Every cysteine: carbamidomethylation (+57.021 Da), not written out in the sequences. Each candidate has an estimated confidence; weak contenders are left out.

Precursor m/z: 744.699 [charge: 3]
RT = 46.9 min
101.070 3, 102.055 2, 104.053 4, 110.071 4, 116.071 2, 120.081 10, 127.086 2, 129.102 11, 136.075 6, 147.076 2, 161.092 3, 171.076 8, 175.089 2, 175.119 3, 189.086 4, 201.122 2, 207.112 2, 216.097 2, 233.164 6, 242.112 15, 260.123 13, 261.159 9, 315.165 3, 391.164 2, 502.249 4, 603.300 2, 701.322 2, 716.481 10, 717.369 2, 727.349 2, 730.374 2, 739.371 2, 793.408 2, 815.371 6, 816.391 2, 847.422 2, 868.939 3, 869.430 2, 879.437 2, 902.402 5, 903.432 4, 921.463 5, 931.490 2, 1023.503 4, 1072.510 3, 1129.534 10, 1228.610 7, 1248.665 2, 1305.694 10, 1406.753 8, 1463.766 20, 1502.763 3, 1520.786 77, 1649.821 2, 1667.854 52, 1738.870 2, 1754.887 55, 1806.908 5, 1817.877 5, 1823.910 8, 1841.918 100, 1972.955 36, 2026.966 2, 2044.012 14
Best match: TSAMSSFGGTGGGSVRIGSGGVFR
Certainty: 90%
Alternatives: -
Share of listed intensity explained: 77%; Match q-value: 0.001; Protein: Keratin, type I cytoskeletal 19 (Krt19, P19001); Location: 9-32; Protein's organism: Mus musculus; Precursor neutral mass: 2231.075 Da; Residues whose order the peaks leave open: T1-S2, G12-F23
Labelled peaks: 104.053 -> Imm-M | 120.081 -> Imm-F | 161.092 -> a2 | 171.076 -> b2-H2O | 175.119 -> y1 | 189.086 -> b2 | 216.097 -> int. GGT | 242.112 -> b3-H2O | 260.123 -> b3 | 315.165 -> int. IGSG | 391.164 -> b4 | 868.939 -> y19-H2O²⁺ | 869.430 -> y19-NH3²⁺ | 921.463 -> y20²⁺ | 1248.665 -> y13 | 1305.694 -> y14 | 1406.753 -> y15 | 1463.766 -> y16 | 1502.763 -> y17-H2O | 1520.786 -> y17 | 1667.854 -> y18 | 1754.887 -> y19 | 1823.910 -> y20-H2O | 1841.918 -> y20 | 1972.955 -> y21 | 2026.966 -> y22-NH3 | 2044.012 -> y22

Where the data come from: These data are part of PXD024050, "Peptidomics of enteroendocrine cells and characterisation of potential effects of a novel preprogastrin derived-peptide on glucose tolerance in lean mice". The origin of the sample is Mus musculus. The peptides under study were measured in the absence of a protease digestion step. The mass spectrometer was Q Exactive.